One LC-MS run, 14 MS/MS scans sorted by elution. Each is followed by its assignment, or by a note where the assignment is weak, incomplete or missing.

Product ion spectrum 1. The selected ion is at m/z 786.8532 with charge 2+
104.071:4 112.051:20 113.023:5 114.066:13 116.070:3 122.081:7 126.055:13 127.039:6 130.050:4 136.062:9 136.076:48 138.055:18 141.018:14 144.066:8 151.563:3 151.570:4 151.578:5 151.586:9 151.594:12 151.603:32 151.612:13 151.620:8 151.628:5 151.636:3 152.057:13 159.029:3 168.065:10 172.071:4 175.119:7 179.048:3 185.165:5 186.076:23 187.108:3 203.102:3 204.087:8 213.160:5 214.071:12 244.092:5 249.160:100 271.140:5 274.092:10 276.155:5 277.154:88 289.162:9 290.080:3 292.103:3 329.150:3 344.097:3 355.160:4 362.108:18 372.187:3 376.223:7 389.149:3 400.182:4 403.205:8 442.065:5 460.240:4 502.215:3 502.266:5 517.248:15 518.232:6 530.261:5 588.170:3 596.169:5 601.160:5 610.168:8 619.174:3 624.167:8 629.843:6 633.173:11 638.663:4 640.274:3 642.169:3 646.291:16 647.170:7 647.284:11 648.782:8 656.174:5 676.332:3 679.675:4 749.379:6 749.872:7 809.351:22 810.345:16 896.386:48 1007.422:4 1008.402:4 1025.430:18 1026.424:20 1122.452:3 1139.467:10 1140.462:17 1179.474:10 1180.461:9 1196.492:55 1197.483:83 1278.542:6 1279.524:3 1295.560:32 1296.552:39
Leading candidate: YLVGN[+0.9840]ESYENNNR
Confidence: 85%
Other candidates: YLVGNESYENNNR with an M+1 precursor (10%)
The extra dalton could be deamidation or an isotope peak.
Intensity explained: 50% | Bond coverage: 11 of 12
Fragment ions (first sequence): 175.119: y(1), 289.162: y(2), 403.205: y(3), 517.248: y(4), 646.291: y(5), 809.351: y(6), 896.386: y(7), 1025.430: y(8), 1140.462: y(9), 1197.483: y(10), 1296.552: y(11), 648.782: y(11) 2+, 277.154: b(2), 376.223: b(3), 1007.422: y(8)-H2O, 1008.402: y(8)-NH3, 1122.452: y(9)-H2O, 1179.474: y(10)-H2O, 1180.461: y(10)-NH3, 1278.542: y(11)-H2O, 1279.524: y(11)-NH3, 530.261: b(5)-H2O, 249.160: a(2), 185.165: int(LV-CO), 213.160: int(LV), 244.092: int(EN), 136.076: imm. Y, 1026.424: y(8) isotope

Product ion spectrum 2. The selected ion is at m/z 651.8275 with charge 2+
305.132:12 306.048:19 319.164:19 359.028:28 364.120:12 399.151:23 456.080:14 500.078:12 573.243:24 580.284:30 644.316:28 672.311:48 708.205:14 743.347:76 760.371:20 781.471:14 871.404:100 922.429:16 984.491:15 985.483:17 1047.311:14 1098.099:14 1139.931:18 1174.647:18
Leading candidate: YQSHGVAQIVSN
Confidence: 80%
Fragment ions: 319.164: y(3), 573.243: b(5), 672.311: b(6), 743.347: b(7), 871.404: b(8), 984.491: b(9), 644.316: a(6)

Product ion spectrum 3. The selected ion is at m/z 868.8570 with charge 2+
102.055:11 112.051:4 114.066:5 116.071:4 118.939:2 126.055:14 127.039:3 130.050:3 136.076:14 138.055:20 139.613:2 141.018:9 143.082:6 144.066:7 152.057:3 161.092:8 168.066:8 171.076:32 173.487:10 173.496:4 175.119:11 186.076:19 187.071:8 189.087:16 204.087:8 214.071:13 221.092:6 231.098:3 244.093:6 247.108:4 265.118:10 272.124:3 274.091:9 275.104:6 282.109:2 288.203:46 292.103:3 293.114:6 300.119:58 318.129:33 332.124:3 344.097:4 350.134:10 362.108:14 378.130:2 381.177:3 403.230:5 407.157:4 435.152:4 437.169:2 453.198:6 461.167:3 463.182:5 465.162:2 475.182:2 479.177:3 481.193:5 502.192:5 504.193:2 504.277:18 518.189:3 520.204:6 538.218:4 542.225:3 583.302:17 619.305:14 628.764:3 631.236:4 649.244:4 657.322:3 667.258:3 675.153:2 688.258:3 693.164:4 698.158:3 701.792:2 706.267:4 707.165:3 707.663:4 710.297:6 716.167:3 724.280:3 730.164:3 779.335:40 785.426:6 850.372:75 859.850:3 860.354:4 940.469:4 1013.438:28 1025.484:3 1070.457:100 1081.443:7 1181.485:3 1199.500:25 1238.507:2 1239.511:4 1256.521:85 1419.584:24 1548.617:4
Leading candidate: STEYGEGYACDTDLRG
Confidence: 90%
Fragment ions: 779.335: y(7), 850.372: y(8), 1013.438: y(9), 1070.457: y(10), 1199.500: y(11), 1256.521: y(12), 628.764: y(12) 2+, 1419.584: y(13), 710.297: y(13) 2+, 1548.617: y(14), 189.087: b(2), 318.129: b(3), 481.193: b(4), 538.218: b(5), 667.258: b(6), 724.280: b(7), 1181.485: y(11)-H2O, 1238.507: y(12)-H2O, 171.076: b(2)-H2O, 300.119: b(3)-H2O, 463.182: b(4)-H2O, 520.204: b(5)-H2O, 649.244: b(6)-H2O, 706.267: b(7)-H2O, 161.092: a(2), 453.198: a(4), 859.850: parent-H2O 2+, 187.071: int(GE), 221.092: int(YG), 231.098: int(TE), 244.093: int(GEG), 265.118: int(EY-CO), 275.104: int(EY-H2O), 293.114: int(EY), 332.124: int(EYG-H2O), 350.134: int(EYG), 407.157: int(YGEG), 479.177: int(EYGE), 102.055: imm. E, 136.076: imm. Y, 860.354: parent-H2O 2+ isotope

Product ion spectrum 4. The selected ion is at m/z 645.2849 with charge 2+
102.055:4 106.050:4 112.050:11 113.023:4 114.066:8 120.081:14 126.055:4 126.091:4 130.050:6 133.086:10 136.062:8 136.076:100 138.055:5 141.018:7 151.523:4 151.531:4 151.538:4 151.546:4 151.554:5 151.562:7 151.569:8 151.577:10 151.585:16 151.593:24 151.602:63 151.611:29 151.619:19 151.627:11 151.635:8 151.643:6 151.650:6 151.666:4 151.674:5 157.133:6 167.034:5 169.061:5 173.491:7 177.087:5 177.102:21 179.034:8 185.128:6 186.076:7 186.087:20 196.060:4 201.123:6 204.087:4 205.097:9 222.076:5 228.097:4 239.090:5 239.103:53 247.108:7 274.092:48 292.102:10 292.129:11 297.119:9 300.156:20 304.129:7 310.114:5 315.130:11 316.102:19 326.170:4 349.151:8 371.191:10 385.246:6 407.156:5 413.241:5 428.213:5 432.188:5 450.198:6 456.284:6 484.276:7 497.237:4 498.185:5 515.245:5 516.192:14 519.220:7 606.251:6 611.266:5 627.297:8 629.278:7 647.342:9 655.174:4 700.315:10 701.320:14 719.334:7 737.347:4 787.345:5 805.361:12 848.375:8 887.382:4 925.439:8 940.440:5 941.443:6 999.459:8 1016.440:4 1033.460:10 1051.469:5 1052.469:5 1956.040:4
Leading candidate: GFSGTSSLEGQYG
Confidence: 99%
Intensity explained: 33% | Bond coverage: 6 of 12 | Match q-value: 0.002
Fragment ions: 239.103: y(2), 205.097: b(2), 292.129: b(3), 349.151: b(4), 450.198: b(5), 737.347: b(8), 1051.469: b(11), 407.156: y(4)-NH3, 432.188: b(5)-H2O, 519.220: b(6)-H2O, 606.251: b(7)-H2O, 719.334: b(8)-H2O, 848.375: b(9)-H2O, 1033.460: b(11)-H2O, 177.102: a(2), 297.119: int(EGQ-H2O), 300.156: int(LEG), 315.130: int(EGQ), 428.213: int(LEGQ), 102.055: imm. E, 120.081: imm. F, 136.076: imm. Y, 1052.469: b(11) isotope

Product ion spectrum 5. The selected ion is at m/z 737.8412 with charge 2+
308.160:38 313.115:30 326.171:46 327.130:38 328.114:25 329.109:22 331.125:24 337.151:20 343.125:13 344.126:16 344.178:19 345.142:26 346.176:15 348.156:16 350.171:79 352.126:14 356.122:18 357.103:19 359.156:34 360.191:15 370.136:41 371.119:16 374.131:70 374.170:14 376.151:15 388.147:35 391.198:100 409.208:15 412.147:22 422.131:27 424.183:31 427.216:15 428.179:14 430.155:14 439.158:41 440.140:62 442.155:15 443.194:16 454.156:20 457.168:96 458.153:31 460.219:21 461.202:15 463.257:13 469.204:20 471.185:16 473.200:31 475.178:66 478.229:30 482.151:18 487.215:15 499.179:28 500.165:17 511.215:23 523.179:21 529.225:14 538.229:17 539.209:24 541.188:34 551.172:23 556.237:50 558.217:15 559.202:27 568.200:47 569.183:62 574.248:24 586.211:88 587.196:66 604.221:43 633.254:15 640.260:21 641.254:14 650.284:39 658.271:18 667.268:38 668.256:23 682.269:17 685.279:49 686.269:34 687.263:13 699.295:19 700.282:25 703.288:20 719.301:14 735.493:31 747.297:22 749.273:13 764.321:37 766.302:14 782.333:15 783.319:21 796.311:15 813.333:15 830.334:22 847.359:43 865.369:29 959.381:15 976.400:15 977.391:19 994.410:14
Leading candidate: YQVSGDNTELTFT
Confidence: 98%
Intensity explained: 18% | Bond coverage: 6 of 12 | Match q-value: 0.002
Fragment ions: 391.198: b(3), 478.229: b(4), 650.284: b(6), 764.321: b(7), 865.369: b(8), 994.410: b(9), 350.171: y(3)-H2O, 463.257: y(4)-H2O, 374.170: b(3)-NH3, 460.219: b(4)-H2O, 461.202: b(4)-NH3, 633.254: b(6)-NH3, 747.297: b(7)-NH3, 847.359: b(8)-H2O, 976.400: b(9)-H2O, 977.391: b(9)-NH3

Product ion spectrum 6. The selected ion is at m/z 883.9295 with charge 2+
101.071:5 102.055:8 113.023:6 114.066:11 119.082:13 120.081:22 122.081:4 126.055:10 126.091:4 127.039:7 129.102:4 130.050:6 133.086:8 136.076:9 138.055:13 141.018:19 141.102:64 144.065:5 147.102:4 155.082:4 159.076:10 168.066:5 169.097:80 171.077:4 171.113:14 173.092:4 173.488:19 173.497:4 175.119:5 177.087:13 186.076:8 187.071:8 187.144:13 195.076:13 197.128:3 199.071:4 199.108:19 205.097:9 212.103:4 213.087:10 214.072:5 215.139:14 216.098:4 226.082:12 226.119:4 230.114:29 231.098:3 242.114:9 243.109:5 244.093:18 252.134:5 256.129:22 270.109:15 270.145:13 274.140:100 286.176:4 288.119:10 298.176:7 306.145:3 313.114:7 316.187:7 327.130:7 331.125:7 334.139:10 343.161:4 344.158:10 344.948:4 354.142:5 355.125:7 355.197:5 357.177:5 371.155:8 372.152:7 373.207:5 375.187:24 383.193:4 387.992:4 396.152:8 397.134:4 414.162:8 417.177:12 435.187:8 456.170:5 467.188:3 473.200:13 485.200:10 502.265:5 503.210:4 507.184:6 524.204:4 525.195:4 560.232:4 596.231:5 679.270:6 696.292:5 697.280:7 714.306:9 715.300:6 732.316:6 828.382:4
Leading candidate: TQNESTAIFGETITPAS
Confidence: 99%
Intensity explained: 41% | Bond coverage: 8 of 16 | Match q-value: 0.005
Fragment ions: 177.087: y(2), 274.140: y(3), 375.187: y(4), 230.114: b(2), 344.158: b(3), 473.200: b(4), 560.232: b(5), 732.316: b(7), 159.076: y(2)-H2O, 256.129: y(3)-H2O, 357.177: y(4)-H2O, 212.103: b(2)-H2O, 213.087: b(2)-NH3, 327.130: b(3)-NH3, 456.170: b(4)-NH3, 714.306: b(7)-H2O, 828.382: b(8)-NH3, 252.134: int(TPA-H2O), 270.109: int(GET-H2O), 270.145: int(TPA), 286.176: int(TAI), 288.119: int(GET), 298.176: int(TIT-H2O), 313.114: int(NES-H2O), 316.187: int(TIT), 331.125: int(NES), 334.139: int(FGE), 354.142: int(QNE-H2O), 372.152: int(QNE), 373.207: int(STAI), 435.187: int(FGET), 101.071: imm. Q, 102.055: imm. E, 120.081: imm. F

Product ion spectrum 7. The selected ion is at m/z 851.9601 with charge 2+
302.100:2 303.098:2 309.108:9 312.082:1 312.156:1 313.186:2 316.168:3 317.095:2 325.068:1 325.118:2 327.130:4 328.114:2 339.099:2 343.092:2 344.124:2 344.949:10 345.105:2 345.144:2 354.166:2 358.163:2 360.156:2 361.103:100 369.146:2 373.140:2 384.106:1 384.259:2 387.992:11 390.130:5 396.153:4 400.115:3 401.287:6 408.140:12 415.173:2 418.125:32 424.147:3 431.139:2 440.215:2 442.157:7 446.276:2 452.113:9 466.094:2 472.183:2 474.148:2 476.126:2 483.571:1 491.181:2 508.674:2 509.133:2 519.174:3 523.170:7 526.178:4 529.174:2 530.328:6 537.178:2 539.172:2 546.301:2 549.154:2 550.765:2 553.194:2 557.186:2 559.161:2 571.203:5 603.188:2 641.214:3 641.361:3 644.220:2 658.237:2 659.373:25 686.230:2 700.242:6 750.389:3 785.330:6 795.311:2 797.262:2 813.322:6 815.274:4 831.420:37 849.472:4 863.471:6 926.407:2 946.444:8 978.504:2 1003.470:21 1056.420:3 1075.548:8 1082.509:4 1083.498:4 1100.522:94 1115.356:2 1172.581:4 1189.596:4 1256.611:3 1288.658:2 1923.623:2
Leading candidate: TLSIVNPDLNLYQGR
Confidence: 75%
Fragment ions: 750.389: y(6), 863.471: y(7), 978.504: y(8), 1075.548: y(9), 1189.596: y(10), 1288.658: y(11), 1172.581: y(10)-NH3

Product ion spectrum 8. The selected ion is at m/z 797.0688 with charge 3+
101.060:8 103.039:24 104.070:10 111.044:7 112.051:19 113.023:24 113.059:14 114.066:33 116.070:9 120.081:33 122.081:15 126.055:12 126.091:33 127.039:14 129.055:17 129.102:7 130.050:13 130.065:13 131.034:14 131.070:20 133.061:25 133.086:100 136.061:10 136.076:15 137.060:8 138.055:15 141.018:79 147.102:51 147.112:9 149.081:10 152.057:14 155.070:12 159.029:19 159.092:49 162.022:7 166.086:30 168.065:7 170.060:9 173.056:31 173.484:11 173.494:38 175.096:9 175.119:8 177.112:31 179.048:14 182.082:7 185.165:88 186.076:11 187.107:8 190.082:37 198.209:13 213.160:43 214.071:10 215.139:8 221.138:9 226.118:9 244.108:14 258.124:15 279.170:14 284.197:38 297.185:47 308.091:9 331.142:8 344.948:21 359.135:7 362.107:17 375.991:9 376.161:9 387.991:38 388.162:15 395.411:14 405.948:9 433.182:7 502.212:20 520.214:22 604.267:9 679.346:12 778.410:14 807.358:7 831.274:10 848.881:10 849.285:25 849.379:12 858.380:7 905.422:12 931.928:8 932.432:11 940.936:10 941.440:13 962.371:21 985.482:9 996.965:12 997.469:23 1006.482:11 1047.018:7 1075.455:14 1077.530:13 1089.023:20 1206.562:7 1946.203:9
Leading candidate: VIALGSGIENDDKQHTTETTLF
Confidence: 90%
Intensity explained: 18% | Bond coverage: 6 of 21 | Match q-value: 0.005
Fragment ions: 166.086: y(1), 279.170: y(2), 1077.530: y(9), 996.965: y(18) 2+, 1089.023: y(20) 2+, 213.160: b(2), 284.197: b(3), 1047.018: b(20)-H2O 2+, 185.165: a(2), 120.081: imm. F, 997.469: y(18) 2+ isotope

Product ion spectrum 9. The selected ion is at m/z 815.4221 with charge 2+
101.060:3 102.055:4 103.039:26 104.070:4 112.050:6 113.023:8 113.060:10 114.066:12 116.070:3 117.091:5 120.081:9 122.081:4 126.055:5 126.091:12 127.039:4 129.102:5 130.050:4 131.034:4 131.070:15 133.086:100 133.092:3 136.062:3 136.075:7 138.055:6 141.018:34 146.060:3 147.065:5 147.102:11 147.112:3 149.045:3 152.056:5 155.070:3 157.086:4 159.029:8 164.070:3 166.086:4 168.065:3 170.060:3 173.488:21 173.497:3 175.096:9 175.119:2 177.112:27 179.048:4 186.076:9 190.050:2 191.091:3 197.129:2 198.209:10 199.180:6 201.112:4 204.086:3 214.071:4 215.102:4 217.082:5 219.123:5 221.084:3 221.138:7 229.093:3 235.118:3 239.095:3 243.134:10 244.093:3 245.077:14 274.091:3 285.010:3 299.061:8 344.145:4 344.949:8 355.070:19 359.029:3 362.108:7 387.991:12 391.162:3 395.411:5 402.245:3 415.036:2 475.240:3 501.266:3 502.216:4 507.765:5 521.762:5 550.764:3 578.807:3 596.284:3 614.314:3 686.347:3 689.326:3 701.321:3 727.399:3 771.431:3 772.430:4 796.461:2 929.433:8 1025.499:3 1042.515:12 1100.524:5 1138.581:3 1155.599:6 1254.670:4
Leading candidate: NNSLKEENLLVDEI
Confidence: 70%
Fragment ions: 475.240: y(4), 229.093: b(2), 686.347: b(6), 929.433: b(8), 1042.515: b(9), 521.762: b(9) 2+, 1155.599: b(10), 1254.670: b(11), 243.134: y(2)-H2O, 1025.499: b(9)-NH3, 1138.581: b(10)-NH3, 102.055: imm. E

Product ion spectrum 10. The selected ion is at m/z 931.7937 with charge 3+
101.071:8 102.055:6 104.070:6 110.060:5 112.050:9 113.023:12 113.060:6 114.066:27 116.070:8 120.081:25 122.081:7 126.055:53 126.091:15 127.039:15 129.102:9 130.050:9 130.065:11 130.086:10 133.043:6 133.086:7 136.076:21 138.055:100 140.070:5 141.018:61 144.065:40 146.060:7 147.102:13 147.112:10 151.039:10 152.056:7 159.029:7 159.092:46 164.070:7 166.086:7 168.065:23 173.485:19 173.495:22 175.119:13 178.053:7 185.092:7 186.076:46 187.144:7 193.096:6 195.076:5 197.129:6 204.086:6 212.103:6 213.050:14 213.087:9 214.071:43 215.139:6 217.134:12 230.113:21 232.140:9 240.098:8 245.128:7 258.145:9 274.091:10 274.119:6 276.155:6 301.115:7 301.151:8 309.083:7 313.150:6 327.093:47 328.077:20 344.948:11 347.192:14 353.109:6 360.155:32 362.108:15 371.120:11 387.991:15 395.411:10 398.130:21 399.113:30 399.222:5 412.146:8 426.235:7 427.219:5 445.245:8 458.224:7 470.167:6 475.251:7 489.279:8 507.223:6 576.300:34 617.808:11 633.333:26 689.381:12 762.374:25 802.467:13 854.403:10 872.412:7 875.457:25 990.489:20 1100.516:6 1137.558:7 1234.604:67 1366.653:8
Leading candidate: QTTLQQGDWLIDSNGNGYLITQAEK
Confidence: 90%
Intensity explained: 18% | Bond coverage: 9 of 24 | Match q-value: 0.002
Fragment ions: 147.112: y(1), 276.155: y(2), 347.192: y(3), 475.251: y(4), 576.300: y(5), 689.381: y(6), 802.467: y(7), 230.113: b(2), 872.412: b(8), 129.102: y(1)-H2O, 130.086: y(1)-NH3, 258.145: y(2)-H2O, 458.224: y(4)-NH3, 212.103: b(2)-H2O, 213.087: b(2)-NH3, 313.150: b(3)-H2O, 426.235: b(4)-H2O, 427.219: b(4)-NH3, 854.403: b(8)-H2O, 101.071: a(1), 102.055: imm. E, 136.076: imm. Y, 159.092: imm. W

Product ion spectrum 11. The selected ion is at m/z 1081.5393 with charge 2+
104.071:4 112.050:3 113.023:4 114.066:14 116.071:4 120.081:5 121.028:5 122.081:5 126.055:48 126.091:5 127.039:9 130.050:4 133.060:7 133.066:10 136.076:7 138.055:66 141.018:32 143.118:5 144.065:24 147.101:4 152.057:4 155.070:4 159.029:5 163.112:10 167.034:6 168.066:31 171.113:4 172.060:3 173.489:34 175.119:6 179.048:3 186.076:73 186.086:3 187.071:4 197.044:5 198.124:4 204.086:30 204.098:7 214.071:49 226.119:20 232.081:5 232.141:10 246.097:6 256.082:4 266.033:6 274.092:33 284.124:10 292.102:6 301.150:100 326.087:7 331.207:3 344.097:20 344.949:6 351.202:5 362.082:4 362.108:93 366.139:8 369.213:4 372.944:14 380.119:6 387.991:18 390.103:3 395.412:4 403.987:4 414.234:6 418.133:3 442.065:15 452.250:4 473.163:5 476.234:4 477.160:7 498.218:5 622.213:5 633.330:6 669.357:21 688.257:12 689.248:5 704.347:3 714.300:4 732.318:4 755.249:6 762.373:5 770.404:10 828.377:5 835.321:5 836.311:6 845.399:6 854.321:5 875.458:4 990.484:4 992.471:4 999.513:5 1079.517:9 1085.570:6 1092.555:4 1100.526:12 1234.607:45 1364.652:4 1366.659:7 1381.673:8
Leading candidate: TQNESTAIFGETITPASLPQG
Confidence: 85%
Intensity explained: 15% | Bond coverage: 8 of 20 | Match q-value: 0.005
Fragment ions: 204.098: y(2), 301.150: y(3), 414.234: y(4), 669.357: y(7), 770.404: y(8), 732.318: b(7), 845.399: b(8), 992.471: b(9), 186.086: y(2)-H2O, 187.071: y(2)-NH3, 284.124: y(3)-NH3, 714.300: b(7)-H2O, 828.377: b(8)-NH3, 120.081: imm. F

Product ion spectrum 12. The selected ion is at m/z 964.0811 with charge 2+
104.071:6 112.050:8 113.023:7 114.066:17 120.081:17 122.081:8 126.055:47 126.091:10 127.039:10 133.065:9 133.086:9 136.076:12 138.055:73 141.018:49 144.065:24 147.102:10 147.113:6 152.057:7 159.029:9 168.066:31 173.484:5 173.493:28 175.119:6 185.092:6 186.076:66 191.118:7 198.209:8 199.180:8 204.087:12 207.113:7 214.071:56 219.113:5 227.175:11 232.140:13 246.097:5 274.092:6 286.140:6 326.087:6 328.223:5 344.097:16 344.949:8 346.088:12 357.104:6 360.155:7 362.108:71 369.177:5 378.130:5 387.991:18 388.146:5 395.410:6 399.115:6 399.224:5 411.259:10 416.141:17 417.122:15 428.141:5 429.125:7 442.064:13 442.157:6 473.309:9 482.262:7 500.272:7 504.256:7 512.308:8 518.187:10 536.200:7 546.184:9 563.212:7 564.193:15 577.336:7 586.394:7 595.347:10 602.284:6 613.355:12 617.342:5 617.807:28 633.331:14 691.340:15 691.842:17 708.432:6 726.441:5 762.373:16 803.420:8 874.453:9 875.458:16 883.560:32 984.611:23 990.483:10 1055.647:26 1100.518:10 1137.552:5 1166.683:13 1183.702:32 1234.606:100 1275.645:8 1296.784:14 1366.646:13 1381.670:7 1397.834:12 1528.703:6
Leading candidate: LITTTTIQATPTVINLVK
Confidence: 99%
Intensity explained: 16% | Bond coverage: 11 of 17 | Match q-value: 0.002
Fragment ions: 147.113: y(1), 473.309: y(4), 586.394: y(5), 883.560: y(8), 984.611: y(9), 1055.647: y(10), 1183.702: y(11), 1296.784: y(12), 1397.834: y(13), 227.175: b(2), 328.223: b(3), 1166.683: y(11)-NH3, 411.259: b(4)-H2O, 512.308: b(5)-H2O, 613.355: b(6)-H2O, 726.441: b(7)-H2O, 199.180: a(2)

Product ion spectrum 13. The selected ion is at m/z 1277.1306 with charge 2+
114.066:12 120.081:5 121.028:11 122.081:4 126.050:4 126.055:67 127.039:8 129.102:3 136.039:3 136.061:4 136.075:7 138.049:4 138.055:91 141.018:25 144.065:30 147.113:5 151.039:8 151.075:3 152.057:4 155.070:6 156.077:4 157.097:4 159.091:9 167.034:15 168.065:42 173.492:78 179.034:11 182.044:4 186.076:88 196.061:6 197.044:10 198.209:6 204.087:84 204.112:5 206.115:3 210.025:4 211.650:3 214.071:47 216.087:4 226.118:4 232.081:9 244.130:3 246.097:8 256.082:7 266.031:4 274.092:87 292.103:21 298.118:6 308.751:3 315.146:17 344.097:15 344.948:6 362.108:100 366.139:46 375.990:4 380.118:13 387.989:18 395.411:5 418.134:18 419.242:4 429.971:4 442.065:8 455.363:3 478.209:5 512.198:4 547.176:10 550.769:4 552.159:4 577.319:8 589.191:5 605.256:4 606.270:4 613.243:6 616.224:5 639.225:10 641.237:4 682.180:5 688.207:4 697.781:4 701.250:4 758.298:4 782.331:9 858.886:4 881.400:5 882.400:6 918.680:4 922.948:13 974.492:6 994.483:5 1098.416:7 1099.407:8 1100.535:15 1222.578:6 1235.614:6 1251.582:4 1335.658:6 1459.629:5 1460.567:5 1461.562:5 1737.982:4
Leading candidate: WQYQPQATLTLNNIVNYQDDK with an M+1 precursor
Confidence: 50%
Fragment ions: 147.113: y(1), 782.331: y(6), 881.400: y(7), 994.483: y(8), 1222.578: y(10), 1335.658: y(11), 315.146: b(2), 478.209: b(3), 606.270: b(4), 129.102: y(1)-H2O, 244.130: y(2)-H2O, 298.118: b(2)-NH3, 136.075: imm. Y, 159.091: imm. W, 882.400: y(7) isotope

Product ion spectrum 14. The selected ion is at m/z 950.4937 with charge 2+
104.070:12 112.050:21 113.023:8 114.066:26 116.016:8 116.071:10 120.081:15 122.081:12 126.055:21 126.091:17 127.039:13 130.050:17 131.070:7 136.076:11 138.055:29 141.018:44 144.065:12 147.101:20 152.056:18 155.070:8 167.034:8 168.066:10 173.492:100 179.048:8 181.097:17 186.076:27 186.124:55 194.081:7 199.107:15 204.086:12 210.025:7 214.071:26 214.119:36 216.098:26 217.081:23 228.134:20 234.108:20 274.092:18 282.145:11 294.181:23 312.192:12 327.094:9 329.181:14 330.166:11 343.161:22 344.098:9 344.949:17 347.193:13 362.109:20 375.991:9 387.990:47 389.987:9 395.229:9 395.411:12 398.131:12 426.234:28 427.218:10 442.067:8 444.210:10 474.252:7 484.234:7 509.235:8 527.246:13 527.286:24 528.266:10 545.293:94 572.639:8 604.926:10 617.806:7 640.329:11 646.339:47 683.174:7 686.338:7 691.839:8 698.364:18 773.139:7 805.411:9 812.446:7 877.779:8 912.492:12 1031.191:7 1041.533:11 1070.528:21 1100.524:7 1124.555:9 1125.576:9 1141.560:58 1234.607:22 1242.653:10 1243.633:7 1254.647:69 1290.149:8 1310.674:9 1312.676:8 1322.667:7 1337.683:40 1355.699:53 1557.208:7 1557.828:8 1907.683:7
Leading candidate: NVETTLFQHAITPTLNT
Confidence: 99%
Intensity explained: 47% | Bond coverage: 11 of 16 | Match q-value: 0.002
Fragment ions: 234.108: y(2), 347.193: y(3), 545.293: y(5), 646.339: y(6), 1242.653: y(11), 1557.828: y(14), 214.119: b(2), 343.161: b(3), 444.210: b(4), 805.411: b(7), 1070.528: b(9), 1141.560: b(10), 1254.647: b(11), 1355.699: b(12), 216.098: y(2)-H2O, 217.081: y(2)-NH3, 329.181: y(3)-H2O, 330.166: y(3)-NH3, 527.286: y(5)-H2O, 528.266: y(5)-NH3, 812.446: y(8)-H2O, 527.246: b(5)-H2O, 640.329: b(6)-H2O, 1337.683: b(12)-H2O, 186.124: a(2), 181.097: int(TP-H2O), 199.107: int(TP), 228.134: int(LN), 294.181: int(ITP-H2O), 312.192: int(ITP), 426.234: int(PTLN), 484.234: int(FQHA), 120.081: imm. F

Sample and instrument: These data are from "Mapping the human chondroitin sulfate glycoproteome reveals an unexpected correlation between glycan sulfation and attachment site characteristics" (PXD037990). Glycoproteomic method development for site-specific sequencing of chondroitin sulfate chains on proteoglycan core proteins from human urine of healthy individuals. Enriched glycopeptides from one urine sample were partially (30 s) or exhaustively (3 h) depolymerized with chondroitinase ABC, and a second sample was treated with heparinase only to analyse intact chondroitin sulfate glycopeptides. Sample details: organism: Homo sapiens; material: urine; clinical group: healthy; extract: strong anion exchange enriched chondroitin sulfate glycopeptides. The peptides come from proteins digested with trypsin. Acquisition: HCD on Orbitrap Fusion.